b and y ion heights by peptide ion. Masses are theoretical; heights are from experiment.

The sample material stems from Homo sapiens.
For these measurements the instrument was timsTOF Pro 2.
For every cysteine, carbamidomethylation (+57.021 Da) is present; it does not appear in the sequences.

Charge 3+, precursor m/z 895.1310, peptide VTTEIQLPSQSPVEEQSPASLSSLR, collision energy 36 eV
302.171 49 b3+
375.235 14 y3+
415.740 69 y8++
431.214 56 b4+
459.256 52 y9++
462.267 60 y4+
544.298 32 b5+
575.351 35 y5+
652.328 42 y12++
662.383 46 y6+
672.356 39 b6+
733.420 51 y7+
750.389 66 y14++
785.440 100 b7+
793.905 52 y15++
830.473 89 y8+
882.493 9 b8+
917.505 48 y9+
949.976 60 y18++
969.525 47 b9+
1006.518 41 y19++
1045.564 17 y10+
1070.548 39 y20++
1097.584 63 b10+
1174.606 22 y11+
1184.616 11 b11+
1303.649 8 y12+
1380.737 24 b13+
1499.770 26 y14+

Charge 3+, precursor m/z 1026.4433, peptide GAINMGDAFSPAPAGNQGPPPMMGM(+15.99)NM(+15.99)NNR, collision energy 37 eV
544.255 77 b6+
550.240 47 y4+
739.804 99 y13++
868.340 41 y7+
877.387 64 b9+
973.410 65 y18++
1057.455 100 y20++
1132.509 48 b12+
1227.474 17 y10+

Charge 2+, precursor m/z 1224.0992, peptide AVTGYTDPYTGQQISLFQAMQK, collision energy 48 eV
275.171 86 y2+
329.182 100 b4+
406.212 49 y3+
477.249 76 y4+
492.245 91 b5+
593.293 82 b6+
605.308 65 y5+
708.320 52 b7+
752.376 86 y6+
865.460 87 y7+
952.492 79 y8+
968.436 63 b9+
1069.484 40 b10+

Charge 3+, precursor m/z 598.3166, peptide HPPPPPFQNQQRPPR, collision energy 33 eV
235.119 19 b2+
272.172 9 y2+
327.196 16 y5++
332.172 4 b3+
369.224 8 y3+
391.225 11 y6++
429.224 8 b4+
512.276 11 y8++
525.326 8 y4+
526.277 7 b5+
585.810 2 y9++
634.336 29 y10++
634.812 14 b11++
682.863 39 y11++
731.389 42 y12++
761.389 14 b13++
770.398 3 b7+
779.916 100 y13++
781.443 3 y6+
809.916 6 b14++
828.442 36 y14++
895.486 4 y7+
1023.544 4 y8+
1170.613 6 y9+
1267.665 7 y10+
1364.718 6 y11+
1461.771 6 y12+

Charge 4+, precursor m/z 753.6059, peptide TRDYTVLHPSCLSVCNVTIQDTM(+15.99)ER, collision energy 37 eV
667.272 85 y5+
722.356 72 b12++
736.362 64 b6+
765.872 100 b13++
795.330 100 y6+
815.406 82 b14++
908.414 80 y7+
952.443 78 b16++
986.505 25 b8+
1009.462 51 y8+

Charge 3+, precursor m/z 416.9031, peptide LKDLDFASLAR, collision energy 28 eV
242.186 28 b2+
357.213 19 b3+
359.240 9 y3+
446.272 55 y4+
470.297 25 b4+
517.309 100 y5+
585.324 9 b5+
664.378 16 y6+
732.393 20 b6+
1007.516 27 y9+

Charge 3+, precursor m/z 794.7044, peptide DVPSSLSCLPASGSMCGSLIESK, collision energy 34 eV
234.145 63 y2+
312.155 45 b3+
367.208 57 y7++
476.271 21 y4+
584.770 100 y11++
712.331 43 y14++
733.409 41 y7+
892.405 30 y17++
893.440 32 y8+
959.450 94 b9+
1084.505 51 y21++
1111.512 50 y10+

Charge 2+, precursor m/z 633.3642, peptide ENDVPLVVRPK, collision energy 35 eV
244.093 71 b2+
359.120 49 b3+
400.267 79 y3+
458.188 37 b4+
499.335 63 y4+
598.404 41 y5+
668.325 44 b6+
711.488 44 y6+
808.540 100 y7+
866.462 35 b8+
907.609 37 y8+
1022.563 36 b9+
1022.636 26 y9+